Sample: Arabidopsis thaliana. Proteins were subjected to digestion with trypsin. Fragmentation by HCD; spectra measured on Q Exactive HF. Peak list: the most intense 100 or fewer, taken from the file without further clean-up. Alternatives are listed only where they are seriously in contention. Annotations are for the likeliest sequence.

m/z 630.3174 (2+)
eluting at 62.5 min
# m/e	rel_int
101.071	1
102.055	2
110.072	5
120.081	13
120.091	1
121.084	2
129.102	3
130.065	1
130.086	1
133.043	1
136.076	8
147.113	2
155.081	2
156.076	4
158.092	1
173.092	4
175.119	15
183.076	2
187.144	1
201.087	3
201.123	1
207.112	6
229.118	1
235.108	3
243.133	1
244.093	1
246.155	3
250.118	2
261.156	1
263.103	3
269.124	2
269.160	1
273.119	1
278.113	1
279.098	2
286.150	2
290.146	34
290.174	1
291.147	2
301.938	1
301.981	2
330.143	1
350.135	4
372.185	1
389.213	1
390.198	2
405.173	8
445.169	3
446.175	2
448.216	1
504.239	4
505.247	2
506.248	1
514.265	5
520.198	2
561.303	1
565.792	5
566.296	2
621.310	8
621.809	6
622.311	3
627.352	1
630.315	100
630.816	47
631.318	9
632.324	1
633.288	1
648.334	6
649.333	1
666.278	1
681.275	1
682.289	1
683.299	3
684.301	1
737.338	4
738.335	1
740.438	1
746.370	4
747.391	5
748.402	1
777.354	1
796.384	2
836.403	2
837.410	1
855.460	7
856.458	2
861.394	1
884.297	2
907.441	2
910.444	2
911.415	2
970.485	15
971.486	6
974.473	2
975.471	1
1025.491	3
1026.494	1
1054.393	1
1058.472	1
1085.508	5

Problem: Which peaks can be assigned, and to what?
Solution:
mz,ion
175.119,y1 +R
290.146,y2 +D
405.173,y3 +D
520.198,y4 +D
633.288,y5 +L
746.370,y6 +L
861.394,y7 +D
974.473,y8 +L
565.792,y9^2 +R
286.150,b2 +ER
514.265,b4 +LD
627.352,b5 +L
740.438,b6 +L
855.460,b7 +D
970.485,b8 +D
1085.508,b9 +D
158.092,y1-NH3
273.119,y2-NH3
269.124,b2-NH3
102.055,a1
621.310,prec-H2O^2
630.315,prec^2
201.123,LD-CO internal
229.118,LD internal
291.147,y2 13C
566.296,y9^2 13C
621.809,prec-H2O^2 13C
622.311,prec-H2O^2 13C2
630.816,prec^2 13C
631.318,prec^2 13C2
856.458,b7 13C
971.486,b8 13C
975.471,y8 13C

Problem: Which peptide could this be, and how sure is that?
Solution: ERLDLLDDDR [0.99]